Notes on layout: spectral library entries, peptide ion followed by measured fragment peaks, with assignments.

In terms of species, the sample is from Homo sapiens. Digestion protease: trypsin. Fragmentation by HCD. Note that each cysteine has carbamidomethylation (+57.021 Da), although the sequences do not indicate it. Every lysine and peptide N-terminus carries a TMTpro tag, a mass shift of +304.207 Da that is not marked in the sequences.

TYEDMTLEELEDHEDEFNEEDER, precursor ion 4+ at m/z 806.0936
813.395; 999 [b4]
304.161; 529 [y2]
969.464; 437
1179.601; 386
485.234; 348
569.326; 275 [b2]
110.071; 261 [immonium H]
698.369; 254 [b3]
120.081; 249 [immonium F]
944.434; 227 [b5]
1027.470; 211 [b6-18]
175.119; 207 [y1]
406.263; 205 [b1]
1182.448; 193 [y9]
215.139; 192 [int(TL)]
724.781; 184 [y11^2]
1067.425; 177 [y8]
1045.489; 170 [b6]
791.313; 161 [y6]
938.383; 156 [y7]
187.144; 155 [int(TL-28)]
174.058; 146
303.101; 142
1311.493; 140 [y10]
136.076; 128 [immonium Y]
656.402; 124
514.241; 117
259.092; 113 [int(EE)]
548.230; 113 [y4]
243.134; 105 [int(LE)]
1449.565; 104
451.322; 103
1032.901; 100
872.408; 99
812.394; 94
1089.443; 89
245.076; 89 [int(ED)]
227.747; 88
677.271; 87 [y5]
968.380; 85
Reliability: 99%

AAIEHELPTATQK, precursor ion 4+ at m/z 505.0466
478.262; 999 [b6^2]
418.300; 733
477.338; 431
451.321; 425 [y1]
534.804; 350 [b7^2]
110.071; 319 [immonium H]
689.415; 294 [b4]
487.321; 273
404.284; 246
413.743; 209 [b5^2]
392.248; 193
579.380; 180 [y2]
227.744; 177
227.760; 177
434.277; 162
305.216; 142 [whole tag]
562.357; 141 [y2-17]
624.848; 140 [b9-18^2]
461.342; 131
447.291; 126 [b2]
560.375; 112 [b3]
119.082; 105
383.676; 101
281.189; 94
464.266; 82
475.318; 79
676.856; 77
281.681; 75 [y2-17^2]
360.215; 72
794.775; 72
230.331; 71
961.128; 69
461.303; 69
140.950; 67
1277.183; 67
463.932; 66
583.286; 66
532.446; 64
161.812; 64
116.556; 62
Reliability: 99%